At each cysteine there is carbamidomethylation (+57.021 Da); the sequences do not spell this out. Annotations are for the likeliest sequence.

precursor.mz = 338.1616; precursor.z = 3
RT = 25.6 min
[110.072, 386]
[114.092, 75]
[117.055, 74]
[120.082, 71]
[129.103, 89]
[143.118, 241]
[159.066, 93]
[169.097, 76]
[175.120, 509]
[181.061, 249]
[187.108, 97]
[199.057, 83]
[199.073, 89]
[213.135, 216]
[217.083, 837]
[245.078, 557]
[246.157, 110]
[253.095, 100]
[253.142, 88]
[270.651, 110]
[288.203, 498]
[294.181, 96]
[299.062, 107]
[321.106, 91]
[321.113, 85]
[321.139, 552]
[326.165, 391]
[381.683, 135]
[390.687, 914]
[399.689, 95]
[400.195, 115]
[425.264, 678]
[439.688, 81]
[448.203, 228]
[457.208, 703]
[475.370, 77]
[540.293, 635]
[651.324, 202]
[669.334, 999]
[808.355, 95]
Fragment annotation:
175.120  y1 +R
288.203  y2 +L
425.264  y3 +H
213.135  y3 2+
540.293  y4 +D
270.651  y4 2+
669.334  y5 +E
399.689  y6 2+ +E
457.208  y7 2+ +N[Deamidated]
651.324  y5-H2O
326.165  y5-H2O 2+
390.687  y6-H2O 2+
448.203  y7-H2O 2+
187.108  a2
217.083  N[Deamidated]E-CO internal
245.078  N[Deamidated]E internal
253.095  DH internal
110.072  imm(H)
Match: VN[Deamidated]EEDHLR
Chance of being right: 99%
Modified residues: deamidation on N2
Molecular formula: C41H65N13O17
Calculated monoisotopic mass: 1011.4621 Da
Precursor error: +0.8 ppm
Backbone bonds with an ion: 7 of 7
Precursor neutral mass: 1011.463 Da
Residues the ladder does not order: none

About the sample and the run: The sample was obtained from Homo sapiens. Ion dissociation was performed by HCD.